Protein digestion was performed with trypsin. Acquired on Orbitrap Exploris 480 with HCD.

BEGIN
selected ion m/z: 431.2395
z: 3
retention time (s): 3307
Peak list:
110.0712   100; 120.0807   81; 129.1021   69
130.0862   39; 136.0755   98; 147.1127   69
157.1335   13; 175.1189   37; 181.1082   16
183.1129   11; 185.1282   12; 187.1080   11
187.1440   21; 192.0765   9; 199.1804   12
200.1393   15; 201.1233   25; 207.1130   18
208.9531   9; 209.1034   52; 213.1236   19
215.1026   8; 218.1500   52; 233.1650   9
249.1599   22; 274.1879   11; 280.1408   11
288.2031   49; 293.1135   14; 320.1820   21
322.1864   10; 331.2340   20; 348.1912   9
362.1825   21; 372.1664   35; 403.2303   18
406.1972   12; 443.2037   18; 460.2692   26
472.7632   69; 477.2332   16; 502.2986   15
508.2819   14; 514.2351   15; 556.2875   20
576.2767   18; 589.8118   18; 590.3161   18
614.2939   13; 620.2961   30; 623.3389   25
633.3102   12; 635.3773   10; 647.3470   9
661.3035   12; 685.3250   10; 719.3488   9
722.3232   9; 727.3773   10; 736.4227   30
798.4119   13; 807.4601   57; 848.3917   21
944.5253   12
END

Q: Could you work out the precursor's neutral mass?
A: It is 1290.697 Da, since (m/z − 1.00728) × 3 gives that value.

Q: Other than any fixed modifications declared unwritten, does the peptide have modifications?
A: The answer is no.

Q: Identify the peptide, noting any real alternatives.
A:
* IYAHALYELAK | 0.99

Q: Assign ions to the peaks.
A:
- 110.0712: imm H
- 129.1021: y1-H2O
- 130.0862: y1-NH3
- 136.0755: imm Y
- 147.1127: y1
- 157.1335: AL-CO internal
- 181.1082: AH-CO internal
- 185.1282: AL internal
- 200.1393: y2-H2O
- 201.1233: y2-NH3
- 209.1034: AH internal
- 218.1500: y2
- 249.1599: a2
- 280.1408: AHA internal
- 293.1135: YE internal
- 322.1864: HAL internal
- 331.2340: y3
- 348.1912: b3
- 372.1664: YAH internal
- 406.1972: LYE internal
- 443.2037: YAHA internal
- 472.7632: y8^2
- 477.2332: ALYE internal
- 508.2819: y9^2
- 556.2875: b5
- 589.8118: y10^2
- 590.3161: y10^2 13C
- 623.3389: y5
- 736.4227: y6
- 807.4601: y7
- 944.5253: y8

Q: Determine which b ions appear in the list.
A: b3 and b5.

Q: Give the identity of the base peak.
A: The ion imm H accounts for m/z 110.0712: the immonium ion of histidine.

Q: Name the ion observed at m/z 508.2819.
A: The m/z 508.2819 peak is y9^2, meaning the last 9 residues (AHALYELAK), charge 2+.